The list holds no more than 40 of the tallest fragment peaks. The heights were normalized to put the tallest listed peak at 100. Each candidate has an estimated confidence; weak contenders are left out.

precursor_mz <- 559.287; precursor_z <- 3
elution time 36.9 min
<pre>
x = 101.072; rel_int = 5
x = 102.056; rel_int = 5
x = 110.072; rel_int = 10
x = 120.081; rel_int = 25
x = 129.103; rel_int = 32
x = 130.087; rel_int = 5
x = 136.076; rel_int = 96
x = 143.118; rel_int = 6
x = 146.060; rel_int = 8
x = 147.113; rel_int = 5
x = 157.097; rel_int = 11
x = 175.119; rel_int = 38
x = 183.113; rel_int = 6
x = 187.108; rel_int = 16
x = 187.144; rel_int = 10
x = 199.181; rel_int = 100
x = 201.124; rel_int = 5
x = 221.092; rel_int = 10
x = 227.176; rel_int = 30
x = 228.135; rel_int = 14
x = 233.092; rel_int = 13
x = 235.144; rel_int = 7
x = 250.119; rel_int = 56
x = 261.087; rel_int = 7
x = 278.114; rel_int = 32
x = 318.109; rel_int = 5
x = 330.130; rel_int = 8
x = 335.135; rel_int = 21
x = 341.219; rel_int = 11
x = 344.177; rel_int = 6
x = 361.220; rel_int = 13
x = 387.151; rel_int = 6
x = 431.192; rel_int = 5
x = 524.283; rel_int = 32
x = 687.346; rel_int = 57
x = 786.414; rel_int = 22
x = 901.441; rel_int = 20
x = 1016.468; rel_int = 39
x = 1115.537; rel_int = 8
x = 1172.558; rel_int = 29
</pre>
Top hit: LLNYGVDDVYYK[Carboxymethyl]R
Estimated probability: 75%
Ion assignments:
<pre>
x = 101.072; rel_int = 5; assignment = n/a
x = 102.056; rel_int = 5; assignment = n/a
x = 110.072; rel_int = 10; assignment = n/a
x = 120.081; rel_int = 25; assignment = n/a
x = 129.103; rel_int = 32; assignment = int. GV-28
x = 130.087; rel_int = 5; assignment = n/a
x = 136.076; rel_int = 96; assignment = imm(Y)
x = 143.118; rel_int = 6; assignment = n/a
x = 146.060; rel_int = 8; assignment = n/a
x = 147.113; rel_int = 5; assignment = n/a
x = 157.097; rel_int = 11; assignment = int. GV
x = 175.119; rel_int = 38; assignment = y1
x = 183.113; rel_int = 6; assignment = n/a
x = 187.108; rel_int = 16; assignment = n/a
x = 187.144; rel_int = 10; assignment = n/a
x = 199.181; rel_int = 100; assignment = a2
x = 201.124; rel_int = 5; assignment = n/a
x = 221.092; rel_int = 10; assignment = int. YG
x = 227.176; rel_int = 30; assignment = b2
x = 228.135; rel_int = 14; assignment = int. LN
x = 233.092; rel_int = 13; assignment = n/a
x = 235.144; rel_int = 7; assignment = n/a
x = 250.119; rel_int = 56; assignment = int. NY-28
x = 261.087; rel_int = 7; assignment = n/a
x = 278.114; rel_int = 32; assignment = int. NY
x = 318.109; rel_int = 5; assignment = n/a
x = 330.130; rel_int = 8; assignment = int. VDD
x = 335.135; rel_int = 21; assignment = int. NYG
x = 341.219; rel_int = 11; assignment = b3
x = 344.177; rel_int = 6; assignment = y4^2
x = 361.220; rel_int = 13; assignment = y2
x = 387.151; rel_int = 6; assignment = int. GVDD
x = 431.192; rel_int = 5; assignment = n/a
x = 524.283; rel_int = 32; assignment = y3
x = 687.346; rel_int = 57; assignment = y4
x = 786.414; rel_int = 22; assignment = y5
x = 901.441; rel_int = 20; assignment = y6
x = 1016.468; rel_int = 39; assignment = y7
x = 1115.537; rel_int = 8; assignment = y8
x = 1172.558; rel_int = 29; assignment = y9
</pre>

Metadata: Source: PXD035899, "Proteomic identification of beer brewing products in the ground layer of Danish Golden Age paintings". Palaeoproteomic analysis of the ground layer of canvas paintings from the Danish Golden Age, to identify the protein-based materials used. Samples from ten paintings were digested and measured by LC-MS/MS alongside laboratory blanks, and the data were also processed with a metabolomics workflow. The sample: material: painting ground layer (canvas). Protease: trypsin. Precursors were fragmented using HCD; instrument: Q Exactive HF.